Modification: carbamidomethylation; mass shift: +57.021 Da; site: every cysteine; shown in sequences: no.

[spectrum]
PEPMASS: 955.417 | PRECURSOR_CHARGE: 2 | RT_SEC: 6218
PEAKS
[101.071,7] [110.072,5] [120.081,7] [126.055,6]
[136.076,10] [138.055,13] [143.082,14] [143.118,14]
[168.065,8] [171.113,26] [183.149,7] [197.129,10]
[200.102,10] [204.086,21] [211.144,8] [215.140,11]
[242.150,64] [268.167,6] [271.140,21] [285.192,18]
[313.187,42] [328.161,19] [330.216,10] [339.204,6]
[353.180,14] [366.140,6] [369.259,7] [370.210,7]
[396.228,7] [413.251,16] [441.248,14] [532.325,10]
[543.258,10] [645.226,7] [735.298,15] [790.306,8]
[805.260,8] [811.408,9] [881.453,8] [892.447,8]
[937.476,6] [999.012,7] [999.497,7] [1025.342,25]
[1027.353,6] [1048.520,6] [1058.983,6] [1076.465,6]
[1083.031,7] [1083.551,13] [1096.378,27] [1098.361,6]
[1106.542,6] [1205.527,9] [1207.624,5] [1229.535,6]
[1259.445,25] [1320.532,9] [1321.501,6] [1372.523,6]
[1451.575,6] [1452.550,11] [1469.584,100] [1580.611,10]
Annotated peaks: {"1469.584": "y(12)", "242.150": "b(3)", "313.187": "b(4)", "1096.378": "y(9)", "171.113": "b(2)", "1025.342": "y(8)", "1259.445": "y(10)", "271.140": "AAQ internal", "285.192": "a(4)", "413.251": "a(5)", "735.298": "y(12)++", "441.248": "b(5)", "143.118": "a(2)", "143.082": "AA internal", "1452.550": "y(12)-NH3", "200.102": "AQ internal", "136.076": "imm. Y", "1580.611": "y(13)-NH3", "805.260": "y(6)", "211.144": "PL internal", "101.071": "imm. Q", "183.149": "PL-CO internal", "645.226": "y(5)", "1372.523": "y(11)", "1451.575": "y(12)-H2O", "339.204": "QPL internal", "110.072": "imm. H"}
Candidate sequences:
- GIAAQPLYAGYCNHEN(+0.98)M [about even]
- GIAAQPLYAGYCN(+0.98)HENM [about even]
Source protein: Beta-hexosaminidase subunit beta (HEXB, P07686)

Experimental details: Origin (species): Homo sapiens. Experimental condition: material: prostate tissue, FFPE radical prostatectomy; extract: whole cell protein extract, FASP digest; method: super-SILAC spike-in, SAX fractionation, Q Exactive. Fragmentation | HCD.